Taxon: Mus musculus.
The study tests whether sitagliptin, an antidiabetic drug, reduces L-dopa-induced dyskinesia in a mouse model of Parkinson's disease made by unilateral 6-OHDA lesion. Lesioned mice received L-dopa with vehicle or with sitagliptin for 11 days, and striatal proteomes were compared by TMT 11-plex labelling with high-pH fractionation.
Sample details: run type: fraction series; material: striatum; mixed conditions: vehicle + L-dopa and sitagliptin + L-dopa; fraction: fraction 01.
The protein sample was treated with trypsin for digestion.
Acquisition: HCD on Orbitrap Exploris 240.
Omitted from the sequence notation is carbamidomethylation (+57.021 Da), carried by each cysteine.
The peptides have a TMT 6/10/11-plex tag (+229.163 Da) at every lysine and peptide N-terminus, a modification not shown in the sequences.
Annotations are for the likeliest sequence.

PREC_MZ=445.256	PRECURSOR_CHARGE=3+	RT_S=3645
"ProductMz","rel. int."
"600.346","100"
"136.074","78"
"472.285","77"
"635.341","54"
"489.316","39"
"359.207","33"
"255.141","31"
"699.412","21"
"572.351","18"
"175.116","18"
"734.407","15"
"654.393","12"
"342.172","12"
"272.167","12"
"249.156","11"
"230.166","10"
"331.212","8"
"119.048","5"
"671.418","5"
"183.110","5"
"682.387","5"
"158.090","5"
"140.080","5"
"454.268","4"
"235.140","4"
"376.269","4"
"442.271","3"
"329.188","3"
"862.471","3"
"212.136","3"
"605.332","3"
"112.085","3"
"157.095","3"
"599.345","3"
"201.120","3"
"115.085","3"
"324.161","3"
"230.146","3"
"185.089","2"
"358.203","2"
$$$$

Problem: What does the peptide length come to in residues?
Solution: 9 residues in total.

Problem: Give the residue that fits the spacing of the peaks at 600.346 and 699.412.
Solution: The spacing comes out at 99.066. That corresponds to valine (V), residue mass 99.068.

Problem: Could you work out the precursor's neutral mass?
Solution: 1332.746 Da, obtained as 3 × (m/z − 1.00728).

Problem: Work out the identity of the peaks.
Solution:
112.085 immonium R-NH3
136.074 immonium Y
157.095 int. SP-CO
158.090 y1-NH3
175.116 y1
183.110 int. IS-H2O
185.089 int. SP
201.120 int. IS
230.166 intact tag
255.141 y2-NH3
272.167 y2
331.212 a1
342.172 y3-NH3
359.207 b1
454.268 y4-H2O
472.285 y4
572.351 a3
600.346 b3
635.341 y5
671.418 a4
682.387 b4-NH3
699.412 b4
734.407 y6
862.471 b5

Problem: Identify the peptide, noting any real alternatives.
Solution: ELQVYISPR
Assignment confidence: 99%
Runners-up: none

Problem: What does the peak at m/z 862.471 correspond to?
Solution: That peak, m/z 862.471, is b5: the first 5 residues (ELQVY), charge 1+.

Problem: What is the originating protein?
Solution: Vascular cell adhesion protein 1 (Vcam1, P29533), residues 216 to 224; number of other genes with the same peptide: 1.

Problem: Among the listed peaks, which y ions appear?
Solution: y1, y2, y4, y5 and y6.